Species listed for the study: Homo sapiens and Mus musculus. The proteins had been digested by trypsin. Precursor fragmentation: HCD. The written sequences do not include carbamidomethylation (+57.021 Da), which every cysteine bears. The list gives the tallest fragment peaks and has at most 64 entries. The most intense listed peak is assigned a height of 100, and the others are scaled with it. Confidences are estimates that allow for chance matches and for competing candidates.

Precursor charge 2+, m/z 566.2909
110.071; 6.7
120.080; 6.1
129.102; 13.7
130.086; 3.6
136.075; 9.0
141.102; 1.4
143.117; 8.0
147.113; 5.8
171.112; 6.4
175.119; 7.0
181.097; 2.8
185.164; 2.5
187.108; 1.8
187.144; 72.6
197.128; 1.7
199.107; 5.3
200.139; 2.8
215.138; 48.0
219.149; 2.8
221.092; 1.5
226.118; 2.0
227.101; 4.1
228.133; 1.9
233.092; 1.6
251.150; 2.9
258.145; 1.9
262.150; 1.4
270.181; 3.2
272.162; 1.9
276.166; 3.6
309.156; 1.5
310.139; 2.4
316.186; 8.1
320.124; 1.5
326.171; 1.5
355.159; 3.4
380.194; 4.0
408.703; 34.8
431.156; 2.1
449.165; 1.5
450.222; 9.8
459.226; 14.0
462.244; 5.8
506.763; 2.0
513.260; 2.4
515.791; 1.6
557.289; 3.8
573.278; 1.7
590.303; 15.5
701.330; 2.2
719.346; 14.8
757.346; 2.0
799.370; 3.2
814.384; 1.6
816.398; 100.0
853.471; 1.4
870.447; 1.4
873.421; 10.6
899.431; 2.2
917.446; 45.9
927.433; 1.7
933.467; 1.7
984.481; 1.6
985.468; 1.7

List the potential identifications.
TLTPEQWTR - 99%

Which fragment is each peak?
- internal-TP-CO, 171.112
- y1, 175.119
- internal-TP-H2O, 181.097
- a2, 187.144
- b2-H2O, 197.128
- internal-TP, 199.107
- b2, 215.138
- internal-PE, 227.101
- y2, 276.166
- b3, 316.186
- internal-PEQ, 355.159
- y6++, 408.703
- y7-H2O++, 450.222
- y7++, 459.226
- y3, 462.244
- y8-H2O++, 506.763
- precursor-H2O++, 557.289
- y4-NH3, 573.278
- y4, 590.303
- y5-H2O, 701.330
- y5, 719.346
- y6-NH3, 799.370
- y6, 816.398
- y7-H2O, 899.431
- y7, 917.446

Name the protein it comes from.
BolA-like protein 2 (Bola2, Q8BGS2, Mus musculus), residues 74 to 82.

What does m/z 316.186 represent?
You are looking at b3 at m/z 316.186, which corresponds to the first 3 residues (TLT), charge 1+.

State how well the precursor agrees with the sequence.
The error is -4.2 ppm, given a calculated m/z of 566.2933.

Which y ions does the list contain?
y1, y2, y3, y4, y5, y6 and y7.